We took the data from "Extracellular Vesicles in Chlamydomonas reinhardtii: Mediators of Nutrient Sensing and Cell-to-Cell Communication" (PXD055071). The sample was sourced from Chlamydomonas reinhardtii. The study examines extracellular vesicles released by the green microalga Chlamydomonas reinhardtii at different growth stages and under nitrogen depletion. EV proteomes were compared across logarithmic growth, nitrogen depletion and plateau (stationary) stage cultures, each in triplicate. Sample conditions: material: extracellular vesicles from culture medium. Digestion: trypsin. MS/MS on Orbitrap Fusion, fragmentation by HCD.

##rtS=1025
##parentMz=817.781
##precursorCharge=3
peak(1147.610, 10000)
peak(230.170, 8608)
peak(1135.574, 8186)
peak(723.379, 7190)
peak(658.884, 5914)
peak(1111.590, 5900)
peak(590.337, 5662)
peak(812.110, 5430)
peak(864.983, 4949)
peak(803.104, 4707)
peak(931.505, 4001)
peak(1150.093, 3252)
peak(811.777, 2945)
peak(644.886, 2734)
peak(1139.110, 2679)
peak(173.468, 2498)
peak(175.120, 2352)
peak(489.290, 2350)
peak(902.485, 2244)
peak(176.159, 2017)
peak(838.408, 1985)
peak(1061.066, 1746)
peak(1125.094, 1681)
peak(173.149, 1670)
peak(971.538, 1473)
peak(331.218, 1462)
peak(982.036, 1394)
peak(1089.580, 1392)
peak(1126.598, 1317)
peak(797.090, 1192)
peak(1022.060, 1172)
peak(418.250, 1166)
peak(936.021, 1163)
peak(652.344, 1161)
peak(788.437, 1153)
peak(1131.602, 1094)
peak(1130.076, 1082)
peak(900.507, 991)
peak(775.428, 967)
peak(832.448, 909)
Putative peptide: no confident match
Precursor neutral mass: 2450.321 Da